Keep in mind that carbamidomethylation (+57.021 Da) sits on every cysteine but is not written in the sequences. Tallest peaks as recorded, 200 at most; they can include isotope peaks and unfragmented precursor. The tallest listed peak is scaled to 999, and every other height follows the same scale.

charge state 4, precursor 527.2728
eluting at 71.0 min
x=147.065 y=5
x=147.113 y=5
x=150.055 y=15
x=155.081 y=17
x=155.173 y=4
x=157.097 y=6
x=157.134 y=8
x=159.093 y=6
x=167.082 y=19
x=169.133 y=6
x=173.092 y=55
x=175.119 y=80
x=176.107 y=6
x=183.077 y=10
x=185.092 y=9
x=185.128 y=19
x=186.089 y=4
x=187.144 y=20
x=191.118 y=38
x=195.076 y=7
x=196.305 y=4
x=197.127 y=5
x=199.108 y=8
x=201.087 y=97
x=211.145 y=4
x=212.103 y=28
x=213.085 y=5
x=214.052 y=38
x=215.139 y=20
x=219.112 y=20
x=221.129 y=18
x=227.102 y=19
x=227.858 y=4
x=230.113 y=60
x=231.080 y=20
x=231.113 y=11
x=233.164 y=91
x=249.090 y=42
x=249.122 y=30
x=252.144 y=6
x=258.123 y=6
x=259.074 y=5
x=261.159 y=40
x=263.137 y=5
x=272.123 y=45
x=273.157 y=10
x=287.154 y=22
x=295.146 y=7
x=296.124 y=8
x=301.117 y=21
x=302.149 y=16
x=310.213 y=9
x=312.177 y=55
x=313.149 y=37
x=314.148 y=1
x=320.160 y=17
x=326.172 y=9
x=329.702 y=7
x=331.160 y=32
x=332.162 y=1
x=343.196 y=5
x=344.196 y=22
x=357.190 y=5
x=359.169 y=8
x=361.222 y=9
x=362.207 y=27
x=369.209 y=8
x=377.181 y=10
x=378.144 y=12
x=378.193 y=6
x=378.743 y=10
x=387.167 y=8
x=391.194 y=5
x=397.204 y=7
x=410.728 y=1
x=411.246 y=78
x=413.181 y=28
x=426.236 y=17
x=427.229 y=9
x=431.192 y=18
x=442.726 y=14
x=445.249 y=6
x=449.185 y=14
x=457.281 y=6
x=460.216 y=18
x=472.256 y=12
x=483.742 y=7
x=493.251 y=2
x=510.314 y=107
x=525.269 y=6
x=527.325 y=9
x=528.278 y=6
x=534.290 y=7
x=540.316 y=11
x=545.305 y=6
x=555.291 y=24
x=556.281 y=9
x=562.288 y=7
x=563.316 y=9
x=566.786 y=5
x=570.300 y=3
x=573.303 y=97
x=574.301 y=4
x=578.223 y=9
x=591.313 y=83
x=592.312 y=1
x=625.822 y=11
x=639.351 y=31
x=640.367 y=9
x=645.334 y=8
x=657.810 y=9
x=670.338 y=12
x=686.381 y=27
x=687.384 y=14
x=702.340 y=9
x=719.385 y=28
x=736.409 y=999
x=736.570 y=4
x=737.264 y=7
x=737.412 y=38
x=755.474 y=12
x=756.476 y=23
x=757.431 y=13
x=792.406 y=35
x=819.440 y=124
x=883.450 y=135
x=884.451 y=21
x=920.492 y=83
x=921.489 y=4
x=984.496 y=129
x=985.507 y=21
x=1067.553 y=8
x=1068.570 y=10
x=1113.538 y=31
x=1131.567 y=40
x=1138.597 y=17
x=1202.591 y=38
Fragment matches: y1 175.12, y2 312.18, y3 411.25, y4 510.31, y5 639.35, y6 736.41, y7 883.45, y8 984.50, y9 1131.57, y10 1202.59, b2 261.16, b3 362.21, b5 591.31, y6-NH3 719.39, y8-CH4SO 920.49, y8-H2O++ 483.74, y10-CH4SO 1138.60, y11-NH3++ 657.81, b3-H2O 344.20, b4-H2O 472.26, b5-H2O 573.30, b6-H2O 686.38, b7-H2O 757.43, a2 233.16, a5 563.32, internal LA-CO 157.13, internal AE-CO 173.09, internal AE-H2O 183.08, internal LA 185.13, internal TL-CO 187.14, internal AF-CO 191.12, internal TL-H2O 197.13, internal PE-CO 199.11, internal AE 201.09, internal TQ-H2O 212.10, internal TL 215.14, internal AF 219.11, internal FT-CO 221.13, internal PE 227.10, internal TQ 230.11, internal TM(ox)-H2O 231.08, internal FT-H2O 231.11, internal TM(ox) 249.09, internal FT 249.12, internal AEA 272.12, internal AFT-H2O 302.15, internal TQT-H2O 313.15, internal AFT 320.16, internal PEV 326.17, internal TQT 331.16, internal QTL 343.20, internal FTQ-H2O 359.17, internal FTQ 377.18, internal TQT M+1 332.16, b5-H2O M+1 574.30, b5 M+1 592.31, b6-H2O M+1 687.38, y6 M+1 737.41, y7 M+1 884.45, y8-CH4SO M+1 921.49, y8 M+1 985.51
Likeliest peptide: LFTQTLAEAFTM(ox)PEVVHR, confident, 99%
Modifications: oxidation on M12
Molecular formula: C95H148N24O28S
Monoisotopic mass: 2105.0616 Da
Mass error: +0.3 ppm
Explained intensity: 78%
Bond coverage: 13 of 17
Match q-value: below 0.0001
Species: Sordaria macrospora
Measured neutral mass: 2105.062 Da

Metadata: Taxon: Sordaria macrospora. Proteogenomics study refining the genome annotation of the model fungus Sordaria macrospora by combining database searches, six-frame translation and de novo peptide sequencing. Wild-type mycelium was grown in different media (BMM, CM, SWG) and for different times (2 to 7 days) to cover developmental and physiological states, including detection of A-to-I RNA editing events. Experimental condition: strain: R19027 (wild type); genotype: wild type; genome: PRJNA391581; material: mycelium; time: 7 days; medium: BMM liquid medium; method: trypsin digestion, pH 8. The protease used was trypsin.